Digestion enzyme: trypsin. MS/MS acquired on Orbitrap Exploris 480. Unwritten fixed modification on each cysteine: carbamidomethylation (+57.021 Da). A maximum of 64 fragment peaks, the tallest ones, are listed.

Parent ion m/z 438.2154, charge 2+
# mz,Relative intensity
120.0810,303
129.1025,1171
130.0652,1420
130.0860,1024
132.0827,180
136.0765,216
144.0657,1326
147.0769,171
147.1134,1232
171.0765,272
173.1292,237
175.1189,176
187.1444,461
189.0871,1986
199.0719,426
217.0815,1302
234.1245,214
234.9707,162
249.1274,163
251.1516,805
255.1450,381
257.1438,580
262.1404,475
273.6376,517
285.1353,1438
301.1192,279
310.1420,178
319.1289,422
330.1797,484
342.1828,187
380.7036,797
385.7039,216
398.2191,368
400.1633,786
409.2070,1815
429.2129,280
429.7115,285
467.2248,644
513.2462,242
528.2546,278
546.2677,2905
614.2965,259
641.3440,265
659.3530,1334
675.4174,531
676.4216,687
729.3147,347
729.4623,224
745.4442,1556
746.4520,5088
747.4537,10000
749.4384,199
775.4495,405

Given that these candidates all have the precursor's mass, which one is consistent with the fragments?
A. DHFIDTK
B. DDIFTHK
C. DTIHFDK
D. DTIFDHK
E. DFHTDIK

C (DTIHFDK).

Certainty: high, 99%
Peaks accounted for:
mz,ion
546.27,y4
189.09,a2
409.21,y3
659.35,y5
217.08,b2
147.11,y1
129.10,y1-18
130.09,y1-17
380.70,y6(2+)
400.16,internal-HFD
467.22,b4
273.64,y4(2+)
330.18,y5(2+)
262.14,y2
199.07,b2-18
398.22,internal-IHF
729.31,b6
120.08,immonium F
429.71,precursor-18(2+) isotope
429.21,precursor-18(2+)
528.25,y4-18
641.34,y5-18
614.30,b5
513.25,internal-IHFD